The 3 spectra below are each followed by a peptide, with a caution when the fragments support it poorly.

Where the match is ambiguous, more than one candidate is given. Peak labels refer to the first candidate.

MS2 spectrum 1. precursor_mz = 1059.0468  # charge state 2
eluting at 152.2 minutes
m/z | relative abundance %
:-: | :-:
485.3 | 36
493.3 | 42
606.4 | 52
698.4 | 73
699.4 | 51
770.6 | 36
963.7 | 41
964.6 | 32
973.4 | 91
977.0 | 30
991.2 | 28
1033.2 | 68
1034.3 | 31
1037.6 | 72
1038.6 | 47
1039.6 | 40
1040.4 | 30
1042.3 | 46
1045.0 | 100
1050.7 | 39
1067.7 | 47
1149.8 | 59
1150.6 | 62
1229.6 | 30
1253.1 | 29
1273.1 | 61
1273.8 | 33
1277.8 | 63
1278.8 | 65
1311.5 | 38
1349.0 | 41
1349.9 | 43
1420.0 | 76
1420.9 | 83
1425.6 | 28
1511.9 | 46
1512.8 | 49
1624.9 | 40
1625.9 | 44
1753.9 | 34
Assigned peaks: 485.3 (b4+); 493.3 (y4+); 606.4 (y5+); 698.4 (b6+); 963.7 (y8+); 973.4 (y18++); 1050.7 (y9+); 1067.7 (b10+); 1149.8 (y10+); 1277.8 (y11+); 1349.0 (y12+); 1420.0 (y13+); 1420.9 (y13+ iso1); 1511.9 (b14+); 1512.8 (b14+ iso1); 1624.9 (b15+); 1625.9 (b15+ iso1)
Possible sequences:
  [+43.0058]-EAQLNVAAQVSEEVLQFAK: 0.90
Modified residues: carbamylation on the N-terminus | Calculated mass: 2116.0800 Da | Bonds covered: 10 of 18 | Source protein: D-3-phosphoglycerate dehydrogenase (serA, P35136) | Measured neutral mass: 2116.079 Da

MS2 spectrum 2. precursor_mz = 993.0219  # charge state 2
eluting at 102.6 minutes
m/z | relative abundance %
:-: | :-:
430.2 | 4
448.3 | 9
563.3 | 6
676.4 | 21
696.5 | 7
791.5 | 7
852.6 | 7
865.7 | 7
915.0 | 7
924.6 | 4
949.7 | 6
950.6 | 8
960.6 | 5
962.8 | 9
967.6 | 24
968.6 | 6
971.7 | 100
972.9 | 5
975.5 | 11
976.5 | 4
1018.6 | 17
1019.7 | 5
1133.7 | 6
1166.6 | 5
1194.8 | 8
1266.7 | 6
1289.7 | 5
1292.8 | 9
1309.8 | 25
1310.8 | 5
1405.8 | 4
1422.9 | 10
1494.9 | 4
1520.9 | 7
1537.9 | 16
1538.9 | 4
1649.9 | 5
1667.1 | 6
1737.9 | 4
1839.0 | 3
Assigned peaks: 430.2 (y4-H2O+); 448.3 (y4+); 563.3 (y5+); 676.4 (y6+); 696.5 (b7+); 791.5 (y7+); 852.6 (b9+); 865.7 (y17++); 915.0 (y18++); 949.7 (b10-H2O+); 950.6 (b10-NH3+); 967.6 (b10+); 968.6 (b10+ iso1); 1018.6 (y9+); 1019.7 (y9+ iso1); 1133.7 (y10+); 1194.8 (b12+); 1289.7 (y12+); 1292.8 (b13-NH3+); 1309.8 (b13+); 1310.8 (b13+ iso1); 1405.8 (b14-NH3+); 1422.9 (b14+); 1520.9 (b15-NH3+); 1537.9 (b15+); 1538.9 (b15+ iso1); 1649.9 (b16-NH3+); 1667.1 (b16+); 1737.9 (b17+); 1839.0 (b18+)
Possible sequences:
  [+43.0058]-IVGRAGVGVDNIDIDEATK: 0.85
Modified residues: carbamylation on the N-terminus | Calculated mass: 1984.0225 Da | Bonds covered: 12 of 18 | Source protein: D-3-phosphoglycerate dehydrogenase (serA, P35136) | Measured neutral mass: 1984.029 Da

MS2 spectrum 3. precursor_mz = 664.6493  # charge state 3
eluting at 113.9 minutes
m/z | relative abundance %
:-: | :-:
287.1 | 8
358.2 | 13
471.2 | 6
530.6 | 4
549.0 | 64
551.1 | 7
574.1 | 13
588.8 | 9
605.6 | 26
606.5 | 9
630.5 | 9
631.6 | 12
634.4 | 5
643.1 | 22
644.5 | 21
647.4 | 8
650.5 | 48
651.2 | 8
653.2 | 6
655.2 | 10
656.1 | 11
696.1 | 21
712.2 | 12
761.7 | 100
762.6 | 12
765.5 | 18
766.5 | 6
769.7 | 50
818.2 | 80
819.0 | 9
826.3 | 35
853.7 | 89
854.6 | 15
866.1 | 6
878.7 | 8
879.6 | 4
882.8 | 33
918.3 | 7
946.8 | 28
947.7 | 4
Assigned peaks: 287.1 (b3+); 358.2 (b4+); 471.2 (b5+); 530.6 (y8++); 574.1 (y9++); 630.5 (y10++); 631.6 (y16+++); 696.1 (y11++); 761.7 (y12++); 818.2 (y13++); 853.7 (y14++); 866.1 (b15++); 918.3 (y15++); 946.8 (y16++)
Possible sequences:
  [+43.0058]-GGEAIMMLSFDRHLEDK: 0.80
Measured neutral mass: 1990.926 Da

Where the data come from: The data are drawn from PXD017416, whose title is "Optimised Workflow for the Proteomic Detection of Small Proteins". The sample under study is from Bacillus subtilis subsp. subtilis str. 168. Sample details: strain: 168 trp+; material: cells; extract: Lys-C digest; method: LTQ Orbitrap Elite, CID. Fragmentation was done with CID. Low-resolution MS/MS; allow 0.5 m/z on fragment masses.